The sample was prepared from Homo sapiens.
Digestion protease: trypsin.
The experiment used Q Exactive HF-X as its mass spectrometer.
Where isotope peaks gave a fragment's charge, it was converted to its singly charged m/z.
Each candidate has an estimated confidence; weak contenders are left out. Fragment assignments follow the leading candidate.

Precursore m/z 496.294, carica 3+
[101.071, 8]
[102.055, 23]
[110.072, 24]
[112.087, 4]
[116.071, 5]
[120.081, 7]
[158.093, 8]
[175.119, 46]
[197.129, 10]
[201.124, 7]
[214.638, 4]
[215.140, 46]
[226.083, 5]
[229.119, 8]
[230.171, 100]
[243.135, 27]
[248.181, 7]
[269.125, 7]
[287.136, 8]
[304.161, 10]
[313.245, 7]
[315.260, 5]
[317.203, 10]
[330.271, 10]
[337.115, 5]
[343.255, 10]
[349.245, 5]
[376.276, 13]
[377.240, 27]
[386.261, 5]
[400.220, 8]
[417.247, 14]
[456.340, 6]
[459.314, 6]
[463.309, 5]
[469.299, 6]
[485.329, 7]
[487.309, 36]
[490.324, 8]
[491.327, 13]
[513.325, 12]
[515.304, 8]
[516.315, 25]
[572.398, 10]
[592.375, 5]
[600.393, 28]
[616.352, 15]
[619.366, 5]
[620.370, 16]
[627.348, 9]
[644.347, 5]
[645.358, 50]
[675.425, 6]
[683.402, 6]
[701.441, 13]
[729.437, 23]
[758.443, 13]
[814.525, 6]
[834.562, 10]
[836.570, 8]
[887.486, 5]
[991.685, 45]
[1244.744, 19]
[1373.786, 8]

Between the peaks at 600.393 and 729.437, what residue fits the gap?
For a gap of 129.044, the match is glutamate (E), with residue mass 129.043.

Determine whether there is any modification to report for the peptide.
Yes. Present: a TMT 6/10/11-plex tag on K3.

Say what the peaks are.
y1 +R: 175.119
y2 +E: 304.161
y3 +L: 417.247
y4 +V: 516.315
y5 +E: 645.358
y6 +I: 758.443
y7 +E: 887.486
y8 +K(tmt): 1244.744
y9 +E: 1373.786
b2 +LE: 243.135
b3 +K(tmt): 600.393
b4 +E: 729.437
y1-NH3: 158.093
y2-NH3: 287.136
y3-NH3: 400.220
y5-H2O: 627.348
a2: 215.140
a3: 572.398
a4: 701.441
internal-EK(tmt)E: 616.352
Imm-E: 102.055
Imm-R-NH3: 112.087
whole tag: 230.171

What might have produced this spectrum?
LEK(tmt)EIEVLER, probability 99%

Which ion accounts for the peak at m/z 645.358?
The ion y5 accounts for m/z 645.358: the last 5 residues (EVLER), charge 1+.

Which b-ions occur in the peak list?
b2, b3 and b4.